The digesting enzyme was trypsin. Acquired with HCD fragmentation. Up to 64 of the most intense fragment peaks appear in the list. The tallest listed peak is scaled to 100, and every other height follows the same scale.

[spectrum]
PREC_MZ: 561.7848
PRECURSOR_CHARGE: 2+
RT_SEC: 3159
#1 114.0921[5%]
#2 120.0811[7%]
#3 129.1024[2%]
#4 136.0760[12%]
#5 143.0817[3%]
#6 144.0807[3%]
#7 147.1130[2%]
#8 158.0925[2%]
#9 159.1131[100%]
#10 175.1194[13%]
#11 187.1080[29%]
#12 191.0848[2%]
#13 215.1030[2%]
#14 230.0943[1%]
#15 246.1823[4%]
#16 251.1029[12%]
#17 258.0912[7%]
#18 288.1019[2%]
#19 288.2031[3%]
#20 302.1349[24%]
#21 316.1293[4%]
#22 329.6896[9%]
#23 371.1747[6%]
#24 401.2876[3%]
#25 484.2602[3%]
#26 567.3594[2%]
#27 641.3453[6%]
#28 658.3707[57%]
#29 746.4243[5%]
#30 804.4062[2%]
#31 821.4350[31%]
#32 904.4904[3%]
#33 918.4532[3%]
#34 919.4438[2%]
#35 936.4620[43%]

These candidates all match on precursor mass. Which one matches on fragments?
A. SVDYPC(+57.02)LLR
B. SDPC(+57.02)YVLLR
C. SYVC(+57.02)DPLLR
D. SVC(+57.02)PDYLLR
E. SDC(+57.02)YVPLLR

It's A: SVDYPC(+57.02)LLR. A count of matched b and y ions gives 9 for A, 3 for B, 4 for C, 5 for D and 3 for E.

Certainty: 0.99
Assignments:
mz,ion
159.1131,a2
658.3707,y5
936.4620,y7
821.4350,y6
187.1080,b2
302.1349,b3
175.1194,y1
136.0760,Imm-Y
329.6896,y5²⁺
258.0912,internal PC(+57.02)
371.1747,internal PC(+57.02)L
641.3453,y5-NH3
484.2602,internal PC(+57.02)LL
401.2876,y3
918.4532,y7-H2O
288.2031,y2
919.4438,y7-NH3
804.4062,y6-NH3
158.0925,y1-NH3
215.1030,internal VD
230.0943,internal PC(+57.02)-CO